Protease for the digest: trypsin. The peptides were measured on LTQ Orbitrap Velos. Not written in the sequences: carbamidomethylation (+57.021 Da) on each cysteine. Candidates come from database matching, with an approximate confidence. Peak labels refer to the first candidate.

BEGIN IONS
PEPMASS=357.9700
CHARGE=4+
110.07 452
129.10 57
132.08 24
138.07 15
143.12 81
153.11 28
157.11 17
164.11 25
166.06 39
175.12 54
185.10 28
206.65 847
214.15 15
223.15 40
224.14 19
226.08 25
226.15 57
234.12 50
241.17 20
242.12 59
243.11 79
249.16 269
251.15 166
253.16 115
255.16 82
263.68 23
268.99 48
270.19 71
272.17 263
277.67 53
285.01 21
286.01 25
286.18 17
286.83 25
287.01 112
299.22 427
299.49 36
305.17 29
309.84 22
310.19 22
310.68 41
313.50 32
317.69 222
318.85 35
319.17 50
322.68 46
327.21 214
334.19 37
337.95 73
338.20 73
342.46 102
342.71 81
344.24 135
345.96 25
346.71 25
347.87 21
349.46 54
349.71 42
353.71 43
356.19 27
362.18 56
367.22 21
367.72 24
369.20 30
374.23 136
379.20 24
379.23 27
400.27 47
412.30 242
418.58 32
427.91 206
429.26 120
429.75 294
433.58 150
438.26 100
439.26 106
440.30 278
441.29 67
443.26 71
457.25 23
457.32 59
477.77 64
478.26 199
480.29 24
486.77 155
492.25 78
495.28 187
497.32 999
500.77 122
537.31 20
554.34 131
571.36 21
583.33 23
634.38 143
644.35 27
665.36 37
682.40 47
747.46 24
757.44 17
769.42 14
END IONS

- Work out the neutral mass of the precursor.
  1427.851 Da, calculated as (m/z − 1.00728) × 4.

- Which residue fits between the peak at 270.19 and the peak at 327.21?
  The two peaks differ by 57.02; this matches glycine (G), residue mass 57.02.

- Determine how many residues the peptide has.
  It has 12 residues.

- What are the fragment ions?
  - y1 +R, 175.12
- y2 +P, 272.17
- y3 +K, 400.27
- y4 +P, 497.32
- y4 2+, 249.16
- y5 +H, 634.38
- y5 2+, 317.69
- y6 +L, 747.46
- y6 2+, 374.23
- y7 2+ +Q, 438.26
- y8 2+ +N, 495.28
- y11 3+ +RGI, 439.26
- b2 +IR, 270.19
- b3 +G, 327.21
- b3 2+, 164.11
- b4 +I, 440.30
- b5 +N, 554.34
- b5 2+, 277.67
- b6 +Q, 682.40
- y1-H2O, 157.11
- y4-NH3, 480.29
- y7-NH3 2+, 429.75
- y8-NH3 2+, 486.77
- b2-NH3, 253.16
- b3-NH3, 310.19
- b5-NH3, 537.31
- b6-NH3, 665.36
- a3, 299.22
- a4, 412.30
- parent-NH3 4+, 353.71
- LH-CO internal, 223.15
- PK internal, 226.15
- NQ internal, 243.11
- LH internal, 251.15
- INQ internal, 356.19
- imm. H, 110.07

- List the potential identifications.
    IRGINQLHPKPR [99%]